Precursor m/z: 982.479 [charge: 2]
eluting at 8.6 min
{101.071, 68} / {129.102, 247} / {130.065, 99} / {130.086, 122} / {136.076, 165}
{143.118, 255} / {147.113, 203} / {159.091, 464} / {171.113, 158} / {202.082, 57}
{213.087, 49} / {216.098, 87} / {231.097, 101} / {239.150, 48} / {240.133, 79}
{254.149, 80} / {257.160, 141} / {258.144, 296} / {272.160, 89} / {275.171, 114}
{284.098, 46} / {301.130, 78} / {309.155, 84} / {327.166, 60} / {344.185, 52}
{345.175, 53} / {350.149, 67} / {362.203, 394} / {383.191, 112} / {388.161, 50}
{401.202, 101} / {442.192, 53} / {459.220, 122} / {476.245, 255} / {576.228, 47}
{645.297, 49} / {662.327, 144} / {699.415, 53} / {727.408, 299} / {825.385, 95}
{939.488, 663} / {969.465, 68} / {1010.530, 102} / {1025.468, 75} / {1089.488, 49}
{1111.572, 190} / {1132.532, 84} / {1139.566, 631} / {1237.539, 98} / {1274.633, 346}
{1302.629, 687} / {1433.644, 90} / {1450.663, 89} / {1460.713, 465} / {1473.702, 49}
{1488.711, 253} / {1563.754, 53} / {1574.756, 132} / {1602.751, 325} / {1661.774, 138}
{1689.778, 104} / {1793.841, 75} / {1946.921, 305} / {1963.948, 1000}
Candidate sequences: {"AVTELGRPDAEYWNSQK": 0.99}
Modifications: none | Elemental formula: C86H130N24O29 | Explained intensity: 89% | Backbone bonds with an ion: 13 of 16 | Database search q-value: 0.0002 | Order not shown by the fragments: A1-V2, G6-R7, P8-D9
Annotation: 1963.948: precursor+ | 1302.629: b12+ | 939.488: b9+ | 1139.566: b11+ | 1460.713: a13+ | 159.091: immonium W | 362.203: y3+ | 1274.633: a12+ | 1602.751: b14+ | 727.408: b7+ | 258.144: y2-NH3+ | 143.118: a2+ | 476.245: y4+ | 1488.711: b13+ | 129.102: y1-H2O+ | 147.113: y1+ | 1111.572: a11+ | 136.076: immonium Y | 171.113: b2+ | 662.327: y5+ | 257.160: y2-H2O+ | 1574.756: a14+ | 459.220: y4-NH3+ | 130.086: y1-NH3+ | 275.171: y2+ | 383.191: b4-H2O+ | 1689.778: b15+ | 1010.530: b10+ | 401.202: b4+ | 231.097: int(TE) | 1237.539: y10+ | 825.385: y6+ | 1433.644: y12-NH3+ | 272.160: b3+ | 1450.663: y12+ | 216.098: int(SQ) | 254.149: b3-H2O+ | 301.130: int(WN) | 1025.468: y8+ | 1793.841: y15+ | 101.071: immonium Q | 350.149: int(YW) | 202.082: int(NS) | 699.415: a7+ | 345.175: y3-NH3+ | 1563.754: y13+ | 388.161: int(WNS) | 645.297: y5-NH3+ | 213.087: int(PD) | 576.228: int(PDAEY)

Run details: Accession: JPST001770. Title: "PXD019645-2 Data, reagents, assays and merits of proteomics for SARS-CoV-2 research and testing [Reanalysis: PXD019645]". Digestion: trypsin. MS used: Orbitrap Fusion Lumos.